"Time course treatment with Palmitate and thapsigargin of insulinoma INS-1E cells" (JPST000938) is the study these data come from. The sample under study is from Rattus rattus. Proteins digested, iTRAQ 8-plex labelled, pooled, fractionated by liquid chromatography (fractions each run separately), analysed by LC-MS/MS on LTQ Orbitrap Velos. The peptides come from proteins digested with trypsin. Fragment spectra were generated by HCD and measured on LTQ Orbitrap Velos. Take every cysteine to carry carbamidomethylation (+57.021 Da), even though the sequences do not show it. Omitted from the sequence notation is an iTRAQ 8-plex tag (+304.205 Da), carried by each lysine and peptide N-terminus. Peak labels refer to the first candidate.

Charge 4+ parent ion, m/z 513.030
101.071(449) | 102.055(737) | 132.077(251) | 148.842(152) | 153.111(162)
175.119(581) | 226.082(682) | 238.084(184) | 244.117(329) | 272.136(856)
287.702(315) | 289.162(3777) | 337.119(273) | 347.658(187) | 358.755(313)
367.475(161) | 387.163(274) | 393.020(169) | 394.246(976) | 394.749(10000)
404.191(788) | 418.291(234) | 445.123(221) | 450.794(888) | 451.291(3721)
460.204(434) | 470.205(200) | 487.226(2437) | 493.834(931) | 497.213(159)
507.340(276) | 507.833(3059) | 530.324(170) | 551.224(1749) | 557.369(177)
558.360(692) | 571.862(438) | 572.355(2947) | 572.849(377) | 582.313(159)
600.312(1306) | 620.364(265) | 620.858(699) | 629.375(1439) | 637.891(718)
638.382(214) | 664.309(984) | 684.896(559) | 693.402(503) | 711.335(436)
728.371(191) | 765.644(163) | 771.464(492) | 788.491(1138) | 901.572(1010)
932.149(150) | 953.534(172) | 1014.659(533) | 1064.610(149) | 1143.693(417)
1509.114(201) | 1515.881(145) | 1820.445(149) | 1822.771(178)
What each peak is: 175.12 [y1], 289.16 [y2], 404.19 [y3], 551.22 [y4], 664.31 [y5], 418.29 [b1], 287.70 [b2 2+], 788.49 [b4], 394.75 [b4 2+], 901.57 [b5], 451.29 [b5 2+], 1014.66 [b6], 507.83 [b6 2+], 1143.69 [b7], 572.36 [b7 2+], 629.38 [b8 2+], 693.40 [b9 2+], 272.14 [y2-NH3], 387.16 [y3-NH3], 487.23 [y4-CH4SO], 600.31 [y5-CH4SO], 728.37 [y6-CH4SO], 557.37 [b2-NH3], 771.46 [b4-NH3], 620.36 [b8-H2O 2+], 620.86 [b8-NH3 2+], 684.90 [b9-NH3 2+], 101.07 [imm(Q)], 102.06 [imm(E)], 572.85 [b7 2+ isotope]
Rank 1: IRVDILENQLM[+15.9949]DNR [confident]
Molecular formula: C79[13C]7H149N26[15N]O28S | Bond coverage: 12 of 13 | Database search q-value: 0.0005